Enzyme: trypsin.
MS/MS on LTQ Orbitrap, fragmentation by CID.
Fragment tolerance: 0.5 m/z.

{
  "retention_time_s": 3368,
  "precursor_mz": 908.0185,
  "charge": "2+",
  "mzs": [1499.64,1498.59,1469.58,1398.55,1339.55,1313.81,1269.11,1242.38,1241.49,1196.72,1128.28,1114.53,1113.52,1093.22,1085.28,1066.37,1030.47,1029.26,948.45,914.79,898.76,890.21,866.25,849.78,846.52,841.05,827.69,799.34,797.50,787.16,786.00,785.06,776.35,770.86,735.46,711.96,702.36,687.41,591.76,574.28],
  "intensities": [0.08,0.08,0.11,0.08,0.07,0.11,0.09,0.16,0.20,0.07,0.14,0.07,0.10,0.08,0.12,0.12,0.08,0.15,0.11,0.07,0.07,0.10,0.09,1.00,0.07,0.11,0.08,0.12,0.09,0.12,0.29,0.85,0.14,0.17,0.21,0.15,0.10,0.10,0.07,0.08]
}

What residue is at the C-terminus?
Valine (V).

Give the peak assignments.
702.36 (y6), 1029.26 (y9 +DVL), 1128.28 (y10 +V), 1241.49 (y11 +L), 1498.59 (y13 +WA), 574.28 (b5), 687.41 (b6 +L), 1113.52 (b10), 1398.55 (b12 +ER), 1469.58 (b13 +A), 735.46 (b13 2+), 785.06 (b14 2+ +V), 849.78 (b15 2+ +E), 898.76 (parent-H2O 2+), 1114.53 (b10 iso1), 1499.64 (y13 iso1)

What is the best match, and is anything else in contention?
TKSWALVDVLERAVEV (0.90)

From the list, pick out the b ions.
b5, b6, b10, b12, b13, b14 and b15.

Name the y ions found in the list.
y6, y9, y10, y11 and y13.